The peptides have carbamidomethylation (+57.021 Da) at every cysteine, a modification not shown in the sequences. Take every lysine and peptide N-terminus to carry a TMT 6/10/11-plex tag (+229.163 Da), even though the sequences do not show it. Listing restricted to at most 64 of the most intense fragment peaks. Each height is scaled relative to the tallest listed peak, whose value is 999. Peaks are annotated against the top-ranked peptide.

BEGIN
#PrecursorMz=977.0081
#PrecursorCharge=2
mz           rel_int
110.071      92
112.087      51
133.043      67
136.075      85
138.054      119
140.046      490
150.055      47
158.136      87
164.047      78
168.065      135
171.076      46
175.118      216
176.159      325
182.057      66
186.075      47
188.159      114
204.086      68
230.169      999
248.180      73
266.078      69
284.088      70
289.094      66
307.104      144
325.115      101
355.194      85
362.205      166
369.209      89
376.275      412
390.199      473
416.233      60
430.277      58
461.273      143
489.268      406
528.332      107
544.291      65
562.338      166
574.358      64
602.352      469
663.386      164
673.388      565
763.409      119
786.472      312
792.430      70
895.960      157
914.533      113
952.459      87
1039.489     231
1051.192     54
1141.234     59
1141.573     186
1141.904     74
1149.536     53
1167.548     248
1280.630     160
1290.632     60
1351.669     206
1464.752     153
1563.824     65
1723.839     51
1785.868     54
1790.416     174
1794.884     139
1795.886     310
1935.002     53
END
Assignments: 376.275 is y1 +K | 562.338 is y3 +GE | 663.386 is y4 +T | 792.430 is y5 +E | 952.459 is y6 +C | 1039.489 is y7 +S | 1167.548 is y8 +Q | 1280.630 is y9 +I | 1351.669 is y10 +A | 1464.752 is y11 +L | 1563.824 is y12 +V | 390.199 is b1 +C | 489.268 is b2 +V | 602.352 is b3 +L | 673.388 is b4 +A | 786.472 is b5 +I | 914.533 is b6 +Q | 1290.632 is b9 +SCE | 1149.536 is y8-H2O | 362.205 is a1 | 461.273 is a2 | 574.358 is a3 | 133.043 is imm. C(cam) | 230.169 is cleaved tag
Best match: CVLAIQSCETGEK (very strong, 99%)
Modified residues: only the fixed ones
Calculated monoisotopic mass: 1952.0113 Da
Mass error: -4.9 ppm
Intensity explained: 57%
Taxon: Nematostella vectensis
Observed mass: 1952.002 Da
Order taken from the database: G11-E12

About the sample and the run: Sample origin: Nematostella vectensis. Digestion: trypsin. The measurements were made on Q Exactive.